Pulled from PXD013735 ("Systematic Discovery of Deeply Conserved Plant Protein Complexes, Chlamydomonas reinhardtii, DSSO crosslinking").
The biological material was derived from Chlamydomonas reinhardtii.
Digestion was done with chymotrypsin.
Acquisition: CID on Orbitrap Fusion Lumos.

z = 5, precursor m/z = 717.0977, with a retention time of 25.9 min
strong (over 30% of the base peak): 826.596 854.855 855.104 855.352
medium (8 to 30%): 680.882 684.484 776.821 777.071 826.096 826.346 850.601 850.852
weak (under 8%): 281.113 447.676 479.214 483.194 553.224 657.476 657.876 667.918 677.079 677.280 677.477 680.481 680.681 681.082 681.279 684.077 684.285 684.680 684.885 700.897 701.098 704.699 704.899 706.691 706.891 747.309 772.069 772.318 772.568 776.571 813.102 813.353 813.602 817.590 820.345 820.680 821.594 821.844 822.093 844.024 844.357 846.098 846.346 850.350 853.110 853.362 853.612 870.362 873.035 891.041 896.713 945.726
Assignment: DGC[Carbamidomethyl]KASQM[Oxidation]ASAPRTEDC[Carbamidomethyl]VGC[Carbamidomethyl]KRC[Carbamidomethyl]ETAC[Carbamidomethyl]PTDF (90%)
Modifications: carbamidomethylation on C3, oxidation on M8, carbamidomethylation on C17, carbamidomethylation on C20, carbamidomethylation on C23 and carbamidomethylation on C27
Formula: C139H225N45O54S6
Mass error: -1.3 ppm
Bonds covered: 7 of 30
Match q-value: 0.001
Protein: Photosystem I iron-sulfur center (psaC, Q00914)
Neutral mass: 3580.452 Da
Stretches of unproven order: D1-Q7, P12-C27, P28-T29, D30-F31
Matched peaks: {"281.11": "y2", "479.21": "y4", "820.35": "y20^3", "844.02": "y21^3", "873.04": "y22^3", "896.71": "y23^3", "945.73": "y24^3", "747.31": "b7", "447.68": "b8^2", "483.19": "b9^2", "684.29": "y11-17^2", "553.22": "b11-18^2", "820.68": "y20^3 iso1", "844.36": "y21^3 iso1"}